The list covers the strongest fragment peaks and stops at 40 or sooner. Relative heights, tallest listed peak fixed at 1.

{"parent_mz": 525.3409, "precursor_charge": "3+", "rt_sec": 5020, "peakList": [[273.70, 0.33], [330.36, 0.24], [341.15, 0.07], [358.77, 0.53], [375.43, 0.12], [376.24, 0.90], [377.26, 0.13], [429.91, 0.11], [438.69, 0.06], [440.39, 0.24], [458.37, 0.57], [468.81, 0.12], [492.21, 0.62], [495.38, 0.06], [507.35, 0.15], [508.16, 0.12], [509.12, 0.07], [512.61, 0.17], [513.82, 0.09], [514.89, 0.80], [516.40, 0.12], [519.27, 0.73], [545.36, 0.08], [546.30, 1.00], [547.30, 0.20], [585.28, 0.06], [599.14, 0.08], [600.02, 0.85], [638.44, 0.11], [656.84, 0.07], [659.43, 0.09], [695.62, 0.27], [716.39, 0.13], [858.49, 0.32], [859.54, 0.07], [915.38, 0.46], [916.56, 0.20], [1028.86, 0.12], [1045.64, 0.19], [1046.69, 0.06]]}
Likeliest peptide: (+229.16)-LVPVGYGIK(+42.01)K(+229.16) (0.99)
Calculated monoisotopic mass: 1573.0009 Da; Bond coverage: 6 of 9; Precursor neutral mass: 1573.001 Da
Identified fragments:
m/z 546.30: y2
m/z 376.24: y1
m/z 600.02: b9^2+
m/z 514.89: b8^2+
m/z 519.27: precursor-H2O^3+
m/z 458.37: b7^2+
m/z 358.77: y4^2+
m/z 915.38: b7
m/z 273.70: y2^2+
m/z 858.49: b6
m/z 695.62: b5
m/z 440.39: y5^2+
m/z 330.36: y3^2+
m/z 547.30: y2 13C
m/z 916.56: b7 13C
m/z 716.39: y4
m/z 377.26: y1 13C
m/z 468.81: y6^2+
m/z 429.91: b6^2+
m/z 638.44: b4
m/z 659.43: y3
m/z 859.54: b6 13C

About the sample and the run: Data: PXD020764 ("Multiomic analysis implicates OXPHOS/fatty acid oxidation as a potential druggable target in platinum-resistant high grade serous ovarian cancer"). Derived from Homo sapiens. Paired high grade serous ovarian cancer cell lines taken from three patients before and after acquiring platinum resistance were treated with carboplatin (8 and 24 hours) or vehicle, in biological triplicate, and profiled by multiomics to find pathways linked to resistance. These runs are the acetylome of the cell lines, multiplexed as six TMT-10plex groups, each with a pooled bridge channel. The sample: material: cells; health: high grade serous ovarian cancer; extract: acetyl-lysine peptide enrichment (acetylome); multiplexed conditions: cell line pairs (platinum-sensitive and resistant), carboplatin 8 h, 24 h or vehicle, plus bridge channel. Peptides were generated by digestion with trypsin. Which instrument and fragmentation? Orbitrap Fusion and CID. Fragments were measured at unit resolution, so match them within 0.5 m/z.